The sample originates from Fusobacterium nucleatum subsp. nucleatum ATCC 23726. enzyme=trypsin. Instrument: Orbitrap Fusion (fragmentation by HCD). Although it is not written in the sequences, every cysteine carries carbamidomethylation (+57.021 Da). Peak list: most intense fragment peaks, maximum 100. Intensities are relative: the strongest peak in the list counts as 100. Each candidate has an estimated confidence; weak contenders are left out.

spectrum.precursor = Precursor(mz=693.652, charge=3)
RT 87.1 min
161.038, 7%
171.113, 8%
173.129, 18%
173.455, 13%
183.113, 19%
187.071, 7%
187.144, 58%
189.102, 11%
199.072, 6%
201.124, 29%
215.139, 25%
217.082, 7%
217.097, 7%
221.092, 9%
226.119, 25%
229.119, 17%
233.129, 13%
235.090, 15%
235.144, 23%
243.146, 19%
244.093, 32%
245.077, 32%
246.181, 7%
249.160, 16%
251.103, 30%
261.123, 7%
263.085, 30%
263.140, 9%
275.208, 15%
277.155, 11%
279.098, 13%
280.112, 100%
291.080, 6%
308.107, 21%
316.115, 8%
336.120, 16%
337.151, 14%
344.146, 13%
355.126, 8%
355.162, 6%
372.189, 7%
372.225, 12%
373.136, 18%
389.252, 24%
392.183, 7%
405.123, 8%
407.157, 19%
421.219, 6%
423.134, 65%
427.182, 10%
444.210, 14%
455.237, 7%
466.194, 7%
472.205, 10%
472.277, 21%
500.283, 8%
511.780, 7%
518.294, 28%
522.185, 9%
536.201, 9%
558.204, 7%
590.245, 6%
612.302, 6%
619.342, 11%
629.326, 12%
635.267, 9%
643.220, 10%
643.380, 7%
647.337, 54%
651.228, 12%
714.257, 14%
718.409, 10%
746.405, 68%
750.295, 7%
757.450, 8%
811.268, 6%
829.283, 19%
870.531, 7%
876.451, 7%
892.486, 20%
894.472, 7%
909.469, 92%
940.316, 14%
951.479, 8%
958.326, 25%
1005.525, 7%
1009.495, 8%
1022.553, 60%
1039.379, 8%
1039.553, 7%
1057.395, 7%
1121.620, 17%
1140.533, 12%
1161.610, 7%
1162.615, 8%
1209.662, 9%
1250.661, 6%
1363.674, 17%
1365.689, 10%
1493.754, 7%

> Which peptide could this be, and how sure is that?
CFDYGADEVLYVEENKK - 99%

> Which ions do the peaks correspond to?
m/z 187.071: internal-AD
m/z 201.124: internal-EV-CO
m/z 217.082: internal-DE-CO
m/z 221.092: internal-YG
m/z 229.119: internal-EV
m/z 235.144: internal-YV-CO
m/z 243.146: internal-NK
m/z 244.093: internal-EN
m/z 245.077: internal-DE
m/z 249.160: internal-LY-CO
m/z 251.103: internal-DY-CO
m/z 263.140: internal-YV
m/z 275.208: y2
m/z 277.155: internal-LY
m/z 279.098: internal-DY
m/z 280.112: a2
m/z 308.107: b2
m/z 316.115: internal-ADE
m/z 336.120: internal-DYG
m/z 344.146: internal-DEV
m/z 355.126: internal-EEN-H2O
m/z 372.189: internal-ENK
m/z 372.225: y3-NH3
m/z 373.136: internal-EEN
m/z 389.252: y3
m/z 392.183: internal-YVE
m/z 405.123: b3-H2O
m/z 407.157: internal-DYGA
m/z 423.134: b3
m/z 455.237: y7^2
m/z 472.205: internal-VEEN
m/z 500.283: y4-H2O
m/z 511.780: y8^2
m/z 518.294: y4
m/z 629.326: y5-H2O
m/z 643.220: b5
m/z 647.337: y5
m/z 714.257: b6
m/z 746.405: y6
m/z 811.268: b7-H2O
m/z 829.283: b7
m/z 909.469: y7
m/z 940.316: b8-H2O
m/z 958.326: b8
m/z 1005.525: y8-NH3
m/z 1022.553: y8
m/z 1039.379: b9-H2O
m/z 1057.395: b9
m/z 1121.620: y9
m/z 1250.661: y10
m/z 1365.689: y11
m/z 1493.754: y13

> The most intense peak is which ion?
The ion observed at m/z 280.112 is a2. It represents the first 2 residues (CF), charge 1+, minus CO.

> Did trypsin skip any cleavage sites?
Missed sites: 1, after K16.

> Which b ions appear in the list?
b2, b3, b5, b6, b7, b8 and b9.